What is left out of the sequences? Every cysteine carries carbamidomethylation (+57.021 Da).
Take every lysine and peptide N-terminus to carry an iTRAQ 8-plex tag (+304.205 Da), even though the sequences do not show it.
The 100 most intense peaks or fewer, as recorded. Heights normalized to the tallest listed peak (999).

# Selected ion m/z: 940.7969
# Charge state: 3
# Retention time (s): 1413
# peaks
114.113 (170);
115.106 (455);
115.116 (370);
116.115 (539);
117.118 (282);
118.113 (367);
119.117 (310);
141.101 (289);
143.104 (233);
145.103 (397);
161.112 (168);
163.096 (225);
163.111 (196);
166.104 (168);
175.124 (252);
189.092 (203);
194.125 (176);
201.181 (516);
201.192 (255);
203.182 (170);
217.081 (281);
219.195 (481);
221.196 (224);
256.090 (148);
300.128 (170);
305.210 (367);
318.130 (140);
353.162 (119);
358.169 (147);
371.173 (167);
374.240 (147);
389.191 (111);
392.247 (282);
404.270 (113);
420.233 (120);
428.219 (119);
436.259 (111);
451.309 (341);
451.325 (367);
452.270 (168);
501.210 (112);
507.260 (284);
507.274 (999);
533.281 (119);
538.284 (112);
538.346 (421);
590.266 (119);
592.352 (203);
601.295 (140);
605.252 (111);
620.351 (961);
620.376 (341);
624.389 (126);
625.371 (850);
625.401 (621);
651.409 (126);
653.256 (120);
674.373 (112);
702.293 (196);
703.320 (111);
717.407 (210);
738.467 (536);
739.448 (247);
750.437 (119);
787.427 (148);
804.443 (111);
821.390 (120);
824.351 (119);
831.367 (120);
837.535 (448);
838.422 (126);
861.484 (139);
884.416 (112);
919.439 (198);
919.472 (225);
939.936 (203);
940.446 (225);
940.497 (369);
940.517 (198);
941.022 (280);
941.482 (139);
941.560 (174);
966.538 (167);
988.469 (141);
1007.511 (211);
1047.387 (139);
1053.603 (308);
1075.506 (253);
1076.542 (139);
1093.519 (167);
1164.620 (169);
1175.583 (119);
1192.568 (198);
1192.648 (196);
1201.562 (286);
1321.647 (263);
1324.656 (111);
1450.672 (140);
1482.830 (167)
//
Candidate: SDLPSN[+0.9840]SSVEETDTSEVLSSK - 0.99
Theoretical neutral mass: 2819.4021 Da
Precursor error: -11.8 ppm
Share of listed intensity explained: 41%
Cleavages seen: 15 of 20
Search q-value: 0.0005
Stretches of unproven order: V9-E10, T12-T14, S15-E16
Fragment annotation:
reporter 114.113
reporter 115.106
reporter 115.116
reporter 116.115
reporter 117.118
reporter 118.113
reporter 119.117
whole tag 305.210
internal-TDT 318.130
b1 392.247
y1 451.325
b2 507.274
y2 538.346
a3 592.352
b3 620.351
y3 625.371
b4 717.407
y4 738.467
b5 804.443
y5 837.535
b6 919.472
y7 1053.603
b8-H2O 1075.506
b8 1093.519
b9-NH3 1175.583
b10 1321.647
b11 1450.672

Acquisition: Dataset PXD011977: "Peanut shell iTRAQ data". The sample material stems from Arachis hypogaea. The sample: run type: fraction series; material: shell; extract: high-pH reversed-phase peptide fraction; itraq channels: mixed treatment conditions. The peptides result from digestion with trypsin. The peptides were measured on TripleTOF 5600.